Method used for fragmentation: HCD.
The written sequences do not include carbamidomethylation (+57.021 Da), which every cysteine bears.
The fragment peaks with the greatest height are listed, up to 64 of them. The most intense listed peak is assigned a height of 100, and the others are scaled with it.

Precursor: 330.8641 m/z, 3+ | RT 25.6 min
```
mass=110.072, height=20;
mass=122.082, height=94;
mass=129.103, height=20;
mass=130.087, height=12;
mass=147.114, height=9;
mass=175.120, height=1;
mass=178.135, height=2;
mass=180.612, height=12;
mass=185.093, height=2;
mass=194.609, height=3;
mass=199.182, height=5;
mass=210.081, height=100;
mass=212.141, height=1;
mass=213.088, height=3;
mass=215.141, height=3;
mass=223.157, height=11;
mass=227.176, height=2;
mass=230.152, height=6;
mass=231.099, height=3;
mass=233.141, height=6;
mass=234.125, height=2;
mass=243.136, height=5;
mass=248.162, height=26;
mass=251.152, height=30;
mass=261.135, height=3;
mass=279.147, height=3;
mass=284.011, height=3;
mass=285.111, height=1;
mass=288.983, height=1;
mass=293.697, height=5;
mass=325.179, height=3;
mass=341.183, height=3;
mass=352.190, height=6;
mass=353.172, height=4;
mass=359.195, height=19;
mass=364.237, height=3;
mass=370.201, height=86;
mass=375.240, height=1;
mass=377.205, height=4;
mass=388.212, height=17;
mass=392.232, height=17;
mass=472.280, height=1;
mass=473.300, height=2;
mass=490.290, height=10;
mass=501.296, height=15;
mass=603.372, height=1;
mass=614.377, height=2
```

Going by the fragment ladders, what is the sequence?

The precursor appears at m/z 330.8641 with charge 3+; its neutral mass is 989.570 Da.

y series read C-terminus first; origin at water plus a proton (19.018):
y1 147.114: +128.096 = K
y2 248.162: +101.048 = T
y3 377.205: +129.043 = E
y4 490.290: +113.085 = L/I
y5 603.372: +113.082 = L/I
Beyond the last y ion, up to the whole peptide (MH+): 387.21 = an unassigned stretch

b series from the N-terminal end, starting value H+ (1.007):
b2 251.152: +250.145 = a gap that may be H + L/I (this step gives no order)
b3 388.212: +137.060 = H
b4 501.296: +113.084 = L/I
b5 614.377: +113.081 = L/I
Step from the final b ion to the whole peptide (MH+ - H2O): 358.19 = an unassigned stretch

Result: {250.145}HLLETK, incomplete where a mass is shown. L is written for L/I.

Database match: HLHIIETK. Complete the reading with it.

HL weighs 250.143, for the gap of 250.145.
Whole peptide: calculated 989.566 Da, measured 989.570.

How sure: very high, 99%
Marked peaks: 110.072: imm(H); 129.103: y1-H2O; 130.087: y1-NH3; 147.114: y1; 194.609: b3 2+; 199.182: internal-II-CO; 213.088: internal-ET-H2O; 215.141: internal-IE-CO; 223.157: a2; 227.176: internal-II; 230.152: y2-H2O; 231.099: internal-ET; 233.141: b2-H2O; 243.136: internal-IE; 248.162: y2; 251.152: b2; 359.195: y3-H2O; 364.237: internal-LHI; 370.201: b3-H2O; 377.205: y3; 388.212: b3; 472.280: y4-H2O; 473.300: a4; 490.290: y4; 501.296: b4; 603.372: y5; 614.377: b5